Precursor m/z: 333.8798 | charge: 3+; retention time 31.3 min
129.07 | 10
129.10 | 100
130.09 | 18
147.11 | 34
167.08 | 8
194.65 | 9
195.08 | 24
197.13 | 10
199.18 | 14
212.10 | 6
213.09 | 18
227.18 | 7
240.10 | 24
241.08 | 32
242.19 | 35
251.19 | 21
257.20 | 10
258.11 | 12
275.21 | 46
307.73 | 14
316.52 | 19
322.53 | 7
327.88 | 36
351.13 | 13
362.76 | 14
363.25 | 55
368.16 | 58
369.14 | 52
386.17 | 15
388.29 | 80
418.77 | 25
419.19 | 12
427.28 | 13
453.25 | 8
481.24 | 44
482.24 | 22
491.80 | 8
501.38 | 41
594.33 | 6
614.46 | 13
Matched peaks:
129.10  y1-18
388.29  y3
368.16  b3-18
363.25  y6-17(2+)
369.14  b3-17
275.21  y2
481.24  b4-18
501.38  y4
327.88  p-18(3+)
242.19  internal LK
147.11  y1
241.08  b2-17
240.10  b2-18
251.19  y4(2+)
130.09  y1-17
386.17  b3
199.18  internal LL-28
307.73  y5(2+)
427.28  y7-18(2+)
614.46  y5
258.11  b2
257.20  y2-18
194.65  y3(2+)
227.18  internal LL
594.33  b5-18
ID: QEQLLLKK
ID confidence: secure
Runners-up: nothing close
Modifications: none
Chemical formula: C45H82N12O13
Calculated monoisotopic mass: 998.6124 Da
Precursor error: +5.1 ppm
Cleavages seen: 6 of 7
From protein: Signal transducer and activator of transcription 1-alpha/beta (STAT1, P42224)
Protein positions: 194-201
Species: Homo sapiens
Order taken from the database: Q1-E2

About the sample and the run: organism=Homo sapiens. The protease used was trypsin. MS2 fragmentation method: HCD.